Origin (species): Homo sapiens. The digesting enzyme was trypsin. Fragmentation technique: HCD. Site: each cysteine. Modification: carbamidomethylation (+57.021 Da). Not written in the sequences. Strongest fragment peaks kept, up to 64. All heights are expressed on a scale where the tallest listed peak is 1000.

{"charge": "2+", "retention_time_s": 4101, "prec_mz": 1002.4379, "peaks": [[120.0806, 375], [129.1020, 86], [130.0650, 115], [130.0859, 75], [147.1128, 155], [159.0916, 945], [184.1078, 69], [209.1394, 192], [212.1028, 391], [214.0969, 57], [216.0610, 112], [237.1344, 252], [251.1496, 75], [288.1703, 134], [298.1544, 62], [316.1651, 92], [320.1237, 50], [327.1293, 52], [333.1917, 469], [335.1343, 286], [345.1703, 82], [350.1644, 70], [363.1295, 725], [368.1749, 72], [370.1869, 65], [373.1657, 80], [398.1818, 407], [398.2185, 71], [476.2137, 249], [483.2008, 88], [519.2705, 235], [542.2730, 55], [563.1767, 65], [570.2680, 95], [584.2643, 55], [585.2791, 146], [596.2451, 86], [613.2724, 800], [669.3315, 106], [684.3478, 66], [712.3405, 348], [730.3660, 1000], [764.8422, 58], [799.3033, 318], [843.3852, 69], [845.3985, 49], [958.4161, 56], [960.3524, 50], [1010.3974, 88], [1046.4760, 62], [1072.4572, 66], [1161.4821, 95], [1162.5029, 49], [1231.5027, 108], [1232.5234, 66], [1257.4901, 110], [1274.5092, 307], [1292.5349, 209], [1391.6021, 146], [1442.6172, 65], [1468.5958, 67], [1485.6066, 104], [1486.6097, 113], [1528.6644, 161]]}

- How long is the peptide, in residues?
  16 residues long.

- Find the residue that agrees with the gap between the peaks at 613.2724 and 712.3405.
  The spacing comes out at 99.0681. That corresponds to valine (V), residue mass 99.0684.

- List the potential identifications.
  1. [Carbamyl]-GDFIHVMDNSDPNWWK | 0.99

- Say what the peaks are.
  730.3660 y5, 159.0916 Imm-W, 613.2724 b5, 363.1295 b3, 333.1917 y2, 398.1818 internal-PNW, 212.1028 internal-PN, 120.0806 Imm-F, 712.3405 b6, 1274.5092 b11, 335.1343 a3, 237.1344 internal-HV, 476.2137 b4, 519.2705 y3, 1292.5349 y10, 209.1394 internal-HV-CO, 1528.6644 y12, 147.1128 y1, 1391.6021 y11, 585.2791 a5, 1486.6097 b13 13C, 216.0610 b2, 1257.4901 b11-NH3, 1485.6066 b13, 316.1651 y2-NH3, 483.2008 internal-HVMD, 129.1020 y1-H2O, 345.1703 internal-WW-CO, 373.1657 internal-WW, 130.0859 y1-NH3, 251.1496 internal-IH, 368.1749 internal-HVM, 398.2185 internal-FIH, 843.3852 b7, 184.1078 internal-PN-CO, 1072.4572 b9, 684.3478 a6, 1046.4760 y8, 764.8422 y12^2, 958.4161 b8, 584.2643 internal-PNWW, 327.1293 internal-DPN, 845.3985 y6

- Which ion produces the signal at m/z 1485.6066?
  m/z: 1485.6066 | Ion: b13 | Description: the first 13 residues (GDFIHVMDNSDPN), charge 1+

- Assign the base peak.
  Ion: y5. m/z: 730.3660. Corresponds to the last 5 residues (PNWWK), charge 1+.

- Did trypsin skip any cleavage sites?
  There are none.

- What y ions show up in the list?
  y1, y2, y3, y5, y6, y8, y10, y11 and y12.